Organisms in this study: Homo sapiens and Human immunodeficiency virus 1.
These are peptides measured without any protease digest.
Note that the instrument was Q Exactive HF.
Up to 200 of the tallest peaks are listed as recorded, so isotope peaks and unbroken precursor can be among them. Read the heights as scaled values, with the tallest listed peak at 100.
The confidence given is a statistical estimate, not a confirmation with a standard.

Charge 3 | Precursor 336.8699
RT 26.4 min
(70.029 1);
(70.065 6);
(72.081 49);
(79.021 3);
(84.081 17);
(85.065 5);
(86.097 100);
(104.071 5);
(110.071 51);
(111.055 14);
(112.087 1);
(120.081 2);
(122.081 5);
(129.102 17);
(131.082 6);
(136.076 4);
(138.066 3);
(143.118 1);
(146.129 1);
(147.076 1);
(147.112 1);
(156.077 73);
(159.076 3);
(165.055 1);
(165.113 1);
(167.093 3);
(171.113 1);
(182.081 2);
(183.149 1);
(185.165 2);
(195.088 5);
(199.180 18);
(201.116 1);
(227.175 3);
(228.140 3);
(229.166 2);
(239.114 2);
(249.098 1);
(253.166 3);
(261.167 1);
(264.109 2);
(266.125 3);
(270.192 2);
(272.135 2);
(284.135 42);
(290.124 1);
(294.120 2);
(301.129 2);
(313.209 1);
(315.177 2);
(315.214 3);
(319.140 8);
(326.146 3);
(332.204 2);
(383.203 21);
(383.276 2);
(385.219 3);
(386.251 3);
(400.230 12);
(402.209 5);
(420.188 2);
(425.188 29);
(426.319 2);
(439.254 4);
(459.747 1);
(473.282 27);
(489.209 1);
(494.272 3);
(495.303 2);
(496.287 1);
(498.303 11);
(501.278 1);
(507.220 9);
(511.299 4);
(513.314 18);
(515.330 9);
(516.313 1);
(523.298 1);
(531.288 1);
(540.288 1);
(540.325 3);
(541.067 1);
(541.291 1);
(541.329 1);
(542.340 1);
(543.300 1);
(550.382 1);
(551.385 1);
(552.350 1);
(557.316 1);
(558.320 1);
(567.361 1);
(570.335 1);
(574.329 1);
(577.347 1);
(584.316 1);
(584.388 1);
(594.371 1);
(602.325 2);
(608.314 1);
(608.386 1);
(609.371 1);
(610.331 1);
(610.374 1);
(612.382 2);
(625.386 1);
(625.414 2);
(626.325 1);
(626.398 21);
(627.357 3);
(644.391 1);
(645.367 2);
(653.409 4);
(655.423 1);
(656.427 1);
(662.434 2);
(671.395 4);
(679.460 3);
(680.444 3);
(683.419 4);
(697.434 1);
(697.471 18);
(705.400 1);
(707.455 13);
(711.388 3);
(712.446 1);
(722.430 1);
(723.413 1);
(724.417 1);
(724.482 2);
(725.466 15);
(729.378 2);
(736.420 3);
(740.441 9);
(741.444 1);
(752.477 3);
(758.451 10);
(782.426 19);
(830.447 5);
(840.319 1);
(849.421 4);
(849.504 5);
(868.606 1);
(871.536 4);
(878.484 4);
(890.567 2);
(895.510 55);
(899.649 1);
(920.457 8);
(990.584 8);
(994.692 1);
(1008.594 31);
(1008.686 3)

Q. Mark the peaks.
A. 156.077 (y1), 284.135 (y3), 383.203 (y4), 511.299 (y5), 626.325 (y6), 782.426 (y7), 895.510 (y8), 227.175 (b2), 383.276 (b3), 498.303 (b4), 626.398 (b5), 725.466 (b6), 138.066 (y1-H2O), 195.088 (y2-H2O), 266.125 (y3-H2O), 494.272 (y5-NH3), 608.314 (y6-H2O), 878.484 (y8-NH3), 439.254 (y8-H2O++), 608.386 (b5-H2O), 609.371 (b5-NH3), 707.455 (b6-H2O), 199.180 (a2), 697.471 (a6), 1008.594 (precursor), 143.118 (VA-CO internal), 171.113 (VA internal), 270.192 (IR internal), 272.135 (RD internal), 385.219 (IRD internal), 400.230 (RDK internal), 513.314 (IRDK internal), 72.081 (imm(V)), 84.081 (imm(K-NH3)), 86.097 (imm(L/I)), 110.071 (imm(H)), 112.087 (imm(R-NH3)), 610.374 (b5-NH3 13C)

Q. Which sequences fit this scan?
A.
1. LIRDKVAGH (prob. 0.99)
Likely also present: SARSVSTHY, charge 3, m/z 336.50; its peaks: 159.076 (b2), 182.081 (y1), 315.177 (b3), 319.140 (y2), 402.209 (b4), 420.188 (y3), 501.278 (b5), 507.220 (y4), 849.421 (y7), 920.457 (y8)